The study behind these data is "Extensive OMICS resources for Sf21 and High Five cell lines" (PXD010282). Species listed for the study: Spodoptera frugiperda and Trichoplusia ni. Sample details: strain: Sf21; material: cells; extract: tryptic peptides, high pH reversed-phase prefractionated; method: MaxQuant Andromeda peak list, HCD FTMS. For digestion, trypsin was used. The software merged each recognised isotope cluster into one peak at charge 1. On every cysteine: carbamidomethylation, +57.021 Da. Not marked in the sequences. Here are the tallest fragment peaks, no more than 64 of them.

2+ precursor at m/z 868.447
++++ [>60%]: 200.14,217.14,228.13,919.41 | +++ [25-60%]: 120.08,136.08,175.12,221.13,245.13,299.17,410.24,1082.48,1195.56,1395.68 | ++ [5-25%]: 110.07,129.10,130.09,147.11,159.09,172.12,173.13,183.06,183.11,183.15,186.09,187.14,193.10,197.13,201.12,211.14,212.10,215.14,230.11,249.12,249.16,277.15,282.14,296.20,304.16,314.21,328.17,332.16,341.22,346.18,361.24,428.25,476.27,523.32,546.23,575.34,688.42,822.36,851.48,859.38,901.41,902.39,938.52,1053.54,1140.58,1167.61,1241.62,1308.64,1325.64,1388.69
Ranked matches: {"NIISILYPPYEEER": "confident"}
Mods: none | Formula: C80H122N18O25 | Explained intensity: 48% | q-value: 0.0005 | Neutral mass: 1734.879 Da | Residues the ladder does not order: N1-I2, P9-E12
Annotated peaks:
m/z 175.12: y1
m/z 304.16: y2
m/z 822.36: y6
m/z 919.41: y7
m/z 1082.48: y8
m/z 1195.56: y9
m/z 1308.64: y10
m/z 1395.68: y11
m/z 228.13: b2
m/z 341.22: b3
m/z 428.25: b4
m/z 901.41: y7-H2O
m/z 902.39: y7-NH3
m/z 410.24: b4-H2O
m/z 523.32: b5-H2O
m/z 200.14: a2
m/z 173.13: int IS-CO
m/z 183.11: int IS-H2O
m/z 201.12: int IS
m/z 249.16: int LY-CO
m/z 277.15: int LY
m/z 296.20: int IIS-H2O
m/z 314.21: int IIS
m/z 136.08: Y immonium